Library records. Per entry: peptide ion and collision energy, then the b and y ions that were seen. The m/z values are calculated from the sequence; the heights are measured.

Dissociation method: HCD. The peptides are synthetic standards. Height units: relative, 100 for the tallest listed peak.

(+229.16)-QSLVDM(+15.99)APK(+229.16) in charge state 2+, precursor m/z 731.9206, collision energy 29
358.229(37) "b1"
376.276(3) "y1"
445.261(15) "b2"
473.328(72) "y2"
544.366(16) "y3"
558.345(30) "b3"
657.413(43) "b4"
691.401(76) "y4"
772.440(100) "b5"
806.428(20) "y5"
905.496(13) "y6"
919.476(17) "b6"
990.513(32) "b7"
1018.580(8) "y7"
1105.612(29) "y8"

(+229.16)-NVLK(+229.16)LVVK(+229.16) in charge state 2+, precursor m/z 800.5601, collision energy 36
344.213(20) "b1"
376.276(100) "y1"
443.282(19) "b2"
475.344(21) "y2"
513.857(12) "b5^2"
556.366(11) "b3"
563.392(16) "b6^2"
574.413(15) "y3"
612.926(15) "b7^2"
687.497(18) "y4"
913.624(21) "b4"
1026.708(18) "b5"
1044.755(11) "y5"
1125.776(24) "b6"
1224.844(23) "b7"

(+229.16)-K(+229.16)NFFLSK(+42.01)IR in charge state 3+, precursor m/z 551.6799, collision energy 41
175.119(100) "y1"
288.203(12) "y2"
294.218(26) "b1^2"
351.239(43) "b2^2"
424.773(58) "b3^2"
458.309(9) "y3"
498.308(65) "b4^2"
545.341(45) "y4"
554.850(43) "b5^2"
587.428(7) "b1"
598.366(45) "b6^2"
658.425(35) "y5"
683.418(7) "b7^2"
701.471(6) "b2"
805.493(24) "y6"
848.539(3) "b3"
952.561(13) "y7"
995.608(5) "b4"
1066.604(18) "y8"
1108.692(3) "b5"
1195.724(8) "b6"

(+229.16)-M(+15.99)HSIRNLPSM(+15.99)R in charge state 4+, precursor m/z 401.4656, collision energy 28
175.119(20) "y1"
253.623(52) "y4^2"
257.636(57) "b2^2"
290.832(5) "b5^3"
301.152(25) "b3^2"
322.154(11) "y2"
328.846(43) "b6^3"
366.541(52) "b7^3"
377.206(20) "b1"
398.892(5) "b8^3"
409.186(64) "y3"
409.552(5) "y10^3"
427.903(5) "b9^3"
435.745(2) "b5^2"
445.237(7) "y7^2"
492.766(70) "b6^2"
501.779(48) "y8^2"
506.239(68) "y4"
545.295(100) "y9^2"
549.308(66) "b7^2"
613.825(5) "y10^2"

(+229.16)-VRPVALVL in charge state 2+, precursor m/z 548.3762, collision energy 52
132.102(26) "y1"
231.170(35) "y2"
329.239(100) "b1"
341.234(76) "b4^2"
344.254(3) "y3"
376.753(71) "b5^2"
433.295(12) "b6^2"
485.340(44) "b2"
582.393(9) "b3"
681.461(50) "b4"
752.498(44) "b5"
865.582(6) "b6"

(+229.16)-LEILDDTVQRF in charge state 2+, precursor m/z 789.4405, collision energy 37
166.086(5) "y1"
322.187(8) "y2"
343.254(37) "b1"
450.246(8) "y3"
472.297(81) "b2"
549.314(7) "y4"
585.381(47) "b3"
618.317(16) "y10^2"
650.362(100) "y5"
698.465(27) "b4"
706.901(18) "b10^2"
765.389(64) "y6"
813.492(46) "b5"
880.416(13) "y7"
928.519(69) "b6"
993.500(18) "y8"
1029.567(29) "b7"
1106.584(21) "y9"
1128.635(11) "b8"
1235.627(25) "y10"
1256.694(7) "b9"

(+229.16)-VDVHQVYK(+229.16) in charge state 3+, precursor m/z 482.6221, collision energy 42
329.239(7) "b1"
340.700(9) "b4^2"
376.276(27) "y1"
404.729(8) "b5^2"
444.266(100) "b2"
539.339(37) "y2"
543.334(46) "b3"
638.407(15) "y3"
680.393(11) "b4"
766.466(4) "y4"

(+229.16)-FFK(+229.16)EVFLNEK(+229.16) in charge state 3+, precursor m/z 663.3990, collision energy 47
376.276(67) "y1"
377.239(69) "b1"
441.286(20) "b3^2"
505.318(36) "y2"
505.807(100) "b4^2"
524.307(27) "b2"
555.342(34) "b5^2"
619.361(32) "y3"
628.876(16) "b6^2"
685.418(3) "b7^2"
732.445(19) "y4"
732.945(1) "y8^2"
742.439(3) "b8^2"
806.479(2) "y9^2"
806.961(2) "b9^2"
879.514(15) "y5"
881.565(8) "b3"
978.582(5) "y6"
1010.608(11) "b4"
1109.676(3) "b5"

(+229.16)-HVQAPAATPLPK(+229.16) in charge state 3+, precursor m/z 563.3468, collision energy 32
237.168(10) "y2^2"
293.710(1) "y3^2"
297.682(8) "b3^2"
333.200(23) "b4^2"
342.236(4) "y4^2"
367.229(5) "b1"
376.276(6) "y1"
381.727(13) "b5^2"
392.760(3) "y5^2"
417.245(32) "b6^2"
452.764(11) "b7^2"
466.298(7) "b2"
473.328(100) "y2"
503.288(5) "b8^2"
551.814(3) "b9^2"
586.413(7) "y3"
594.356(15) "b3"
665.393(36) "b4"
683.465(43) "y4"
784.513(4) "y5"
833.483(7) "b6"
855.550(2) "y6"
904.520(9) "b7"
1005.568(8) "b8"

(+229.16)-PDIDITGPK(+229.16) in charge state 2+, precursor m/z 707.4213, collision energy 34
376.276(48) "y1"
442.250(100) "b2"
473.328(38) "y2"
530.350(60) "y3"
555.334(14) "b3"
631.398(44) "y4"
670.361(98) "b4"
744.482(53) "y5"
783.445(27) "b5"
859.509(24) "y6"
884.493(20) "b6"
941.514(17) "b7"
972.593(27) "y7"

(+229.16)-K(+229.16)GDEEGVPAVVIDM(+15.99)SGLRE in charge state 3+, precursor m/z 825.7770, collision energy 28
304.162(1) "y2"
380.242(17) "b3^2"
444.763(4) "b4^2"
474.267(3) "y4"
509.284(9) "b5^2"
537.795(22) "b6^2"
561.299(2) "y5"
587.329(100) "b7^2"
635.856(6) "b8^2"
651.840(22) "y12^2"
671.374(21) "b9^2"
708.334(9) "y6"
720.909(22) "b10^2"
759.477(1) "b3"
770.443(16) "b11^2"
823.361(9) "y7"
884.498(9) "b13^2"
936.445(9) "y8"
1035.514(9) "y9"
1074.583(3) "b6"
1134.582(4) "y10"
1173.652(19) "b7"
1205.620(3) "y11"
1302.672(21) "y12"